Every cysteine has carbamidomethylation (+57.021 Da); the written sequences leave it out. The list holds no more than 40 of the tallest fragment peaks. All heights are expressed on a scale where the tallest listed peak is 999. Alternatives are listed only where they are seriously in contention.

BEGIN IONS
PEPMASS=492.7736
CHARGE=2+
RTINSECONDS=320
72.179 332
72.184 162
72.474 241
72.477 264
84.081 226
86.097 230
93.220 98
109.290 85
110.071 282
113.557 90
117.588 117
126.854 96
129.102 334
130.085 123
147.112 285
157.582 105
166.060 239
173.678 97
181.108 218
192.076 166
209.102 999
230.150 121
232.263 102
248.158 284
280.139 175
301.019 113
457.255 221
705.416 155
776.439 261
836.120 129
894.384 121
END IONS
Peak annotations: 209.102 [b2]; 129.102 [y1-H2O]; 147.112 [y1]; 248.158 [y2]; 110.071 [imm. H]; 776.439 [y8]; 86.097 [imm. L/I]; 84.081 [imm. K-NH3]; 457.255 [y9 2+]; 181.108 [a2]; 280.139 [b3]; 705.416 [y7]; 130.085 [y1-NH3]; 230.150 [y2-H2O]
ID: AHASTVGITK, very strong
PTMs: none
Formula: C42H73N13O14
Calculated mass: 983.5400 Da
Mass error: -7.5 ppm
Intensity explained: 60%
Protein match: Phosphoglycerate kinase (pgk, A0A0K2G913)
Protein positions: 155-164
Observed mass: 983.533 Da

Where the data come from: The origin of the sample is Nitrospira moscoviensis. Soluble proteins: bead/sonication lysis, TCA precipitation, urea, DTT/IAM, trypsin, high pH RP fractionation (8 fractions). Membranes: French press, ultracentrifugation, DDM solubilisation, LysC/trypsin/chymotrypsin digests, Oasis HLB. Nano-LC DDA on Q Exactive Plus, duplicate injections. Conditions of this sample: run type: fraction series; strain: M-1; genome: NZ_CP011801.1; material: cells; medium: NOB mineral salts medium with nitrite; setting: membrane bioreactor, steady state; extract: soluble protein fraction, high pH reversed-phase fractionated; fraction: high pH fraction 4. Protease used: trypsin.